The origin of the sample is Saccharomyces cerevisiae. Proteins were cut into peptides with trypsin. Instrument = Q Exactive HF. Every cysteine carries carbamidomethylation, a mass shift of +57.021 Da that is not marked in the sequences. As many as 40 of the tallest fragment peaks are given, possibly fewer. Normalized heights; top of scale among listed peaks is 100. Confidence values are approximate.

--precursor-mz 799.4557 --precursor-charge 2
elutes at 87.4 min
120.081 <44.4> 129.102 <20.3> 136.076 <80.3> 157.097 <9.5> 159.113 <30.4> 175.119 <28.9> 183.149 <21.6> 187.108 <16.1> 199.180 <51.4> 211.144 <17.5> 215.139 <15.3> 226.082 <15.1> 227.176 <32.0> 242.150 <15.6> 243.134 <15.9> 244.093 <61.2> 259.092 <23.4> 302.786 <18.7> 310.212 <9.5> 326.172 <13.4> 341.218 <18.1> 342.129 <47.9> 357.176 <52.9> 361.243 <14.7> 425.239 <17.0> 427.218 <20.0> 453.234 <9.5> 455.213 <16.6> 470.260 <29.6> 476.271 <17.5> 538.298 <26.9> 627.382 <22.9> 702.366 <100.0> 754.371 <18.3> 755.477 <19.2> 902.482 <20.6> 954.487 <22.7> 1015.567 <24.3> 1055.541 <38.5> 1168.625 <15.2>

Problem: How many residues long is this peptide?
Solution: Residue count: 14.

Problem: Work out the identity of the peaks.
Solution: y3 +LTK 361.243 | y4 +D 476.271 | y6 +PE 702.366 | y8 +TV 902.482 | y9 +I 1015.567 | b2 +IL 227.176 | b3 +N 341.218 | b4 +E 470.260 | y1-18 129.102 | b4-17 453.234 | a2 199.180 | int VPE 326.172 | int PED 342.129 | int LNE 357.176 | int TVPE 427.218 | int PEDL 455.213

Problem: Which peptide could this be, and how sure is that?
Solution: ILNEIITVPEDLTK (confidence 99%)

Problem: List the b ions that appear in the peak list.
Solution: b2, b3 and b4.

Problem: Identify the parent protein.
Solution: Plasma membrane-associated coenzyme Q6 reductase PGA3 (PGA3, Q12746), residues 195 to 208.